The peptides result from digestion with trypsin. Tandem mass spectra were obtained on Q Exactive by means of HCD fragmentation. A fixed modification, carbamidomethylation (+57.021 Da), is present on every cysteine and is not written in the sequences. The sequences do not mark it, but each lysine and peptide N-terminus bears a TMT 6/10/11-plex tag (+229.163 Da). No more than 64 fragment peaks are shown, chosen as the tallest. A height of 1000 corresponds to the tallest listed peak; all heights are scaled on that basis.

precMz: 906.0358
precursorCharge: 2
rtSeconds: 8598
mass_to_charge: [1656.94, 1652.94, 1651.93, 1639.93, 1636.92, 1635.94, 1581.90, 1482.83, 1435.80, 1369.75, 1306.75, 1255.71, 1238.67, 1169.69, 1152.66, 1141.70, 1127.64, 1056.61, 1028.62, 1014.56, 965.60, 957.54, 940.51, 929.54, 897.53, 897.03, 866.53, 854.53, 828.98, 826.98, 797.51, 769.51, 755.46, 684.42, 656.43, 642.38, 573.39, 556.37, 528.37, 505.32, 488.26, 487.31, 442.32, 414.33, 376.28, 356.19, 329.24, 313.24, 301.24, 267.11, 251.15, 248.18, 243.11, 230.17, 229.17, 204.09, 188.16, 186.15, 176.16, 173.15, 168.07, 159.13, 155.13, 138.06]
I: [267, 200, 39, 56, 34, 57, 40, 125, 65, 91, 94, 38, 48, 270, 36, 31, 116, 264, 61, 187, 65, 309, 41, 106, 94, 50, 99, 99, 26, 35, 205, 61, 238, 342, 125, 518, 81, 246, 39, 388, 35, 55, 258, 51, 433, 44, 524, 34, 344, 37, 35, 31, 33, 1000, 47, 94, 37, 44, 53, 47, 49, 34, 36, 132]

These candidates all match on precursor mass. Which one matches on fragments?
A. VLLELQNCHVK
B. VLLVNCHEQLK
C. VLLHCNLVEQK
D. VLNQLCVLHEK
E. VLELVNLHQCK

The answer is D.

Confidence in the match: confident
Peak labels: 230.17 = whole tag | 243.11 = internal-NQ | 251.15 = internal-LH | 267.11 = internal-HE | 301.24 = a1 | 329.24 = b1 | 356.19 = internal-LNQ | 376.28 = y1 | 414.33 = a2 | 442.32 = b2 | 487.31 = y2-H2O | 505.32 = y2 | 528.37 = a3 | 556.37 = b3 | 642.38 = y3 | 656.43 = a4 | 684.42 = b4 | 755.46 = y4 | 769.51 = a5 | 797.51 = b5 | 854.53 = y5 | 897.03 = precursor-H2O^2+ | 897.53 = precursor-NH3^2+ | 929.54 = a6 | 940.51 = b6-NH3 | 957.54 = b6 | 1014.56 = y6 | 1028.62 = a7 | 1056.61 = b7 | 1127.64 = y7 | 1141.70 = a8 | 1152.66 = b8-NH3 | 1169.69 = b8 | 1238.67 = y8-NH3 | 1255.71 = y8 | 1306.75 = b9 | 1369.75 = y9 | 1435.80 = b10 | 1482.83 = y10